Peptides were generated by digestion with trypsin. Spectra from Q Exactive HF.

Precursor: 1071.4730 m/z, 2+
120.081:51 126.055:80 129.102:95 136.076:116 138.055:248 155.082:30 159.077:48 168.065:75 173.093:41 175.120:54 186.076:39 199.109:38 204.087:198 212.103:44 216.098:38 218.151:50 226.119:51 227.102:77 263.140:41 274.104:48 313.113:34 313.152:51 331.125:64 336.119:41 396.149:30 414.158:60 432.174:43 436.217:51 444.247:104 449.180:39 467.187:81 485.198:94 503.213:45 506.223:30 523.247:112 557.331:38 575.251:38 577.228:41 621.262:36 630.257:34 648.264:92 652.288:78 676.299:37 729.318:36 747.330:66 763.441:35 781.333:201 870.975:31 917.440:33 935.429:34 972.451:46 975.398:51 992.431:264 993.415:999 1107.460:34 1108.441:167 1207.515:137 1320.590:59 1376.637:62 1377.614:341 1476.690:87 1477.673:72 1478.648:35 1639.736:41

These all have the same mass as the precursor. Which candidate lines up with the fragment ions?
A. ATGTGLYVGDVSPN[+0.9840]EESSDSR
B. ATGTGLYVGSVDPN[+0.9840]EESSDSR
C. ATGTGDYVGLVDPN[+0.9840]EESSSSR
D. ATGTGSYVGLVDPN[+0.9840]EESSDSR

Select C (ATGTGDYVGLVDPN[+0.9840]EESSSSR). Looking at matched b and y ions, we get 6 for A, 3 for B, 14 for C and 2 for D.

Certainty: 0.98
Peak labels: 136.076: Y immonium, 155.082: b2-H2O, 159.077: int. TG, 173.093: b2, 175.120: y1, 212.103: b3-H2O, 216.098: int. GTG, 263.140: int. YV, 274.104: int. TGD, 313.152: b4-H2O, 331.125: int. GTGD, 336.119: int. GDY, 436.217: y4, 485.198: b6-H2O, 503.213: b6, 506.223: y5-NH3, 523.247: y5, 648.264: b7-H2O, 652.288: y6, 747.330: b8-H2O, 781.333: y7, 917.440: b10-H2O, 975.398: y9-H2O, 993.415: y9, 1108.441: y10, 1207.515: y11, 1320.590: y12, 1377.614: y13, 1476.690: y14, 1639.736: y15